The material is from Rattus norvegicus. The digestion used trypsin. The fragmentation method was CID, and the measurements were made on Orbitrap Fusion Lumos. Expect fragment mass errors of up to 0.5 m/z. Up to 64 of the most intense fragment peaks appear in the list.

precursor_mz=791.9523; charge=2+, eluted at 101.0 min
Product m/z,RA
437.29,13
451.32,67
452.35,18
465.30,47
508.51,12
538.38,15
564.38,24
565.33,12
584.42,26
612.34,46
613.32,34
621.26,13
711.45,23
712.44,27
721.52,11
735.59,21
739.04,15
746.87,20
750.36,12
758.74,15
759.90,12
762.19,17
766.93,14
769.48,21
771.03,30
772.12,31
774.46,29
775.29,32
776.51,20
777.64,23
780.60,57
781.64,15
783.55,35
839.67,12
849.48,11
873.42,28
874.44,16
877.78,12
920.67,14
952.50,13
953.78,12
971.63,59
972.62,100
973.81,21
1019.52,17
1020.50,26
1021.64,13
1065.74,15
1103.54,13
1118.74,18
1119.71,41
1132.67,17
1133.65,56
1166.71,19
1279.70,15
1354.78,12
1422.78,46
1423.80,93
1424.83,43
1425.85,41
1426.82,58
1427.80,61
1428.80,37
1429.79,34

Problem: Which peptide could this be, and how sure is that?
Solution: [+304.2071]-C[+57.0215]FPYFLK[+304.2071]
Confidence: 0.99

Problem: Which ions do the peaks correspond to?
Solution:
- 451.32: y1
- 971.63: y5
- 465.30: b1
- 612.34: b2
- 584.42: a2
- 564.38: y2
- 711.45: y3
- 452.35: y1 M+1
- 1118.74: y6
- 1132.67: b6
- 1019.52: b5
- 437.29: a1
- 565.33: y2 M+1

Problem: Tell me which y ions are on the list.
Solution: y1, y2, y3, y5 and y6.